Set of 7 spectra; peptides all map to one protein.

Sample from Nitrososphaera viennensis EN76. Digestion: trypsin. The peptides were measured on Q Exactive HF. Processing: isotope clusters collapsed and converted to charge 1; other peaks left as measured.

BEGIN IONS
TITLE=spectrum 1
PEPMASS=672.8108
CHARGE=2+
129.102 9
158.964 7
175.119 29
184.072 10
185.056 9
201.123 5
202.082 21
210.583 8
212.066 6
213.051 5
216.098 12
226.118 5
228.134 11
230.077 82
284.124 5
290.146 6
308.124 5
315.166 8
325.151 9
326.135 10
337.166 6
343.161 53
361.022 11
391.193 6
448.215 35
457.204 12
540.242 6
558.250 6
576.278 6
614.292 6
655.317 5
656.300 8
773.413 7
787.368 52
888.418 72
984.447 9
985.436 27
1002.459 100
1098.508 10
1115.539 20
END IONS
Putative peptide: NDLNTNPQGTDR
Assignment confidence: 99%
Ions assigned: y1 (175.119); y2 (290.146); y3 (391.193); y4 (448.215); y5 (576.278); y6^2 (337.166); y7 (787.368); y8 (888.418); y9 (1002.459); y10 (1115.539); b2 (230.077); b3 (343.161); b4 (457.204); b5 (558.250); y6-H2O (655.317); y6-NH3 (656.300); y9-H2O (984.447); y9-NH3 (985.436); y10-NH3 (1098.508); b2-H2O (212.066); b2-NH3 (213.051); b3-H2O (325.151); b3-NH3 (326.135); b5-H2O (540.242); a2 (202.082); a3 (315.166); int. NT (216.098); int. PQ (226.118); int. LN (228.134)

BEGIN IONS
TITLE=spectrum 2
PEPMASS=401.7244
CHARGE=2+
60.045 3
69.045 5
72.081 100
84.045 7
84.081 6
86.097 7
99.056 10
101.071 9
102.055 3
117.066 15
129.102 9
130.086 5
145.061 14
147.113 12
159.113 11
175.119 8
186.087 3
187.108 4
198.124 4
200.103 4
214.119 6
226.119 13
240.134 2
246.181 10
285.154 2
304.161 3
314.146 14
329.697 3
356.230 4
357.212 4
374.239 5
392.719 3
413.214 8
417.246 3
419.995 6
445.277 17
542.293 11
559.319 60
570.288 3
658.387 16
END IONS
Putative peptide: GSVNAQVK
Assignment confidence: 99%
Ions assigned: y1 (147.113); y2 (246.181); y3 (374.239); y4 (445.277); y5 (559.319); y6 (658.387); y6^2 (329.697); b2 (145.061); y1-H2O (129.102); y1-NH3 (130.086); y3-H2O (356.230); y3-NH3 (357.212); y5-NH3 (542.293); b3-H2O (226.119); a2 (117.066); prec-H2O^2 (392.719); int. SV-CO (159.113); int. NA (186.087); int. SV (187.108); int. AQ (200.103); int. VN (214.119); int. VNA (285.154); int. NAQ (314.146); int. VNAQ (413.214); immonium S (60.045); immonium V (72.081); immonium Q-NH3 (84.045); immonium K-NH3 (84.081); immonium Q (101.071)

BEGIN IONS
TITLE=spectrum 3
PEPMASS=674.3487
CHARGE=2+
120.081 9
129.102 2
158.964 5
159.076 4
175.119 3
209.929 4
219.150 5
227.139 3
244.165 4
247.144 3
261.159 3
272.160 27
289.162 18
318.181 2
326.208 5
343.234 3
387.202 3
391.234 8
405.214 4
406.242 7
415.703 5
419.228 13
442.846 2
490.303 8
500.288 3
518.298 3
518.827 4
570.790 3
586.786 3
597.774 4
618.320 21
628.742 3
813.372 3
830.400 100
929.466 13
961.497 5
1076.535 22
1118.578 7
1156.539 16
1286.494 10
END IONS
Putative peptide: TGIFVPDITDNR
Assignment confidence: 99%
Ions assigned: y1 (175.119); y2 (289.162); y5 (618.320); y7 (830.400); y7^2 (415.703); y8 (929.466); y9 (1076.535); b2 (159.076); b3 (272.160); b4 (419.228); b5 (518.298); y7-NH3 (813.372); b5-H2O (500.288); a3 (244.165); a4 (391.234); a5 (490.303); int. FV-CO (219.150); int. FV (247.144); int. IF (261.159); int. GIF (318.181); immonium F (120.081)

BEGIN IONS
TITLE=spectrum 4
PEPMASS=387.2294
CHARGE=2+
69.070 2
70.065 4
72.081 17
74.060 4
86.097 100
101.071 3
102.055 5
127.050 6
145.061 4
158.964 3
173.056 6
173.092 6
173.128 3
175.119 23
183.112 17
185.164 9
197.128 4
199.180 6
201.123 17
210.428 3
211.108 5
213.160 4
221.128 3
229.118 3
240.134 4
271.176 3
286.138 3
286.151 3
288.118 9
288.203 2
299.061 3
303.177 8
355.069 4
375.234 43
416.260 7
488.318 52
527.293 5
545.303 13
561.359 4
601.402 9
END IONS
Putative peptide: GDIISIR
Assignment confidence: 98%
Ions assigned: y1 (175.119); y2 (288.203); y3 (375.234); y4 (488.318); y5 (601.402); b2 (173.056); b3 (286.138); y2-NH3 (271.176); a2 (145.061); int. IS-CO (173.128); int. IS-H2O (183.112); int. IS (201.123); int. DI (229.118); immonium L/I (86.097)

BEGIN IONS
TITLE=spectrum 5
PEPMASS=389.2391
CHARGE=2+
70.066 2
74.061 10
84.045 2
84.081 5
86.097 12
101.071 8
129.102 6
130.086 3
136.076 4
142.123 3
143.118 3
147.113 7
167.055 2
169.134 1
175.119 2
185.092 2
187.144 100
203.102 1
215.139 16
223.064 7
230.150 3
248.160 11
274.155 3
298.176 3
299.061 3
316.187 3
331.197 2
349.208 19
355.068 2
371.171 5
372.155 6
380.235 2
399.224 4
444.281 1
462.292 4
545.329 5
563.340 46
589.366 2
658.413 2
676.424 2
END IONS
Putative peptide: TITLTTK
Assignment confidence: 99%
Ions assigned: y1 (147.113); y2 (248.160); y3 (349.208); y4 (462.292); y5 (563.340); y6 (676.424); b2 (215.139); b3 (316.187); y1-H2O (129.102); y1-NH3 (130.086); y2-H2O (230.150); y3-H2O (331.197); y4-H2O (444.281); y5-H2O (545.329); y6-H2O (658.413); b3-H2O (298.176); a1 (74.061); a2 (187.144); prec-H2O^2 (380.235); int. TT-H2O (185.092); int. TT (203.102); immonium K-NH3 (84.081); immonium L/I (86.097)

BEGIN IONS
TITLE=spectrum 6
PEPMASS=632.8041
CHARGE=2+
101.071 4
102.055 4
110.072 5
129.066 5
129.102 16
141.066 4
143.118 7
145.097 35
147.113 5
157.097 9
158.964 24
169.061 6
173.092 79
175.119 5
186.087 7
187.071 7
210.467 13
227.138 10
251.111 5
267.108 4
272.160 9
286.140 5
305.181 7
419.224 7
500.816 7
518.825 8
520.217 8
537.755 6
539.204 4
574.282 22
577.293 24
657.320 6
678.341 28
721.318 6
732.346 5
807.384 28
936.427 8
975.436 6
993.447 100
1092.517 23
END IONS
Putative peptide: TAVGEETGTNTGK
Assignment confidence: 99%
Ions assigned: y1 (147.113); y3 (305.181); y4 (419.224); y6 (577.293); y7 (678.341); y8 (807.384); y9 (936.427); y10 (993.447); y11 (1092.517); b2 (173.092); b3 (272.160); y1-H2O (129.102); y10-H2O (975.436); y11-H2O^2 (537.755); a2 (145.097); int. VG (157.097); int. GE-H2O (169.061); int. GE (187.071); int. VGE (286.140); immonium E (102.055)

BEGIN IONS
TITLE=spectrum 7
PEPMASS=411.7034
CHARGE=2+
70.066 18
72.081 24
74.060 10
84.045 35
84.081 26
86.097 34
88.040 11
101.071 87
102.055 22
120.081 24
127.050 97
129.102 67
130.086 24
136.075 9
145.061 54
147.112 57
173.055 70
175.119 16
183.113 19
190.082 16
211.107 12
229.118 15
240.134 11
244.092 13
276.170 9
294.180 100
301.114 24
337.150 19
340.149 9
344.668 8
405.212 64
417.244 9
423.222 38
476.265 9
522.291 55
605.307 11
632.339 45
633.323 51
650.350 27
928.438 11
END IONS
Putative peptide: GDQVEFK
Assignment confidence: 99%
Ions assigned: y1 (147.112); y2 (294.180); y3 (423.222); y4 (522.291); y5 (650.350); b2 (173.055); b3 (301.114); y1-H2O (129.102); y1-NH3 (130.086); y2-H2O (276.170); y3-H2O (405.212); y5-H2O (632.339); y5-NH3 (633.323); a2 (145.061); int. VE-H2O (211.107); int. VE (229.118); int. DQ (244.092); immonium V (72.081); immonium E-H2O (84.045); immonium K-NH3 (84.081); immonium D (88.040); immonium Q (101.071); immonium E (102.055); immonium F (120.081)

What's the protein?
Uncharacterized protein (NVIE_016740, A0A060HS03).

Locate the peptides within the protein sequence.
GSVNAQVK (94-101), TGIFVPDITDNR (392-403), GDQVEFK (567-573), TITLTTK (750-756), NDLNTNPQGTDR (856-867), TAVGEETGTNTGK (889-901), GDIISIR (935-941).

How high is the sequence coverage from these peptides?
They account for 66 of the protein's 1202 residues (5%).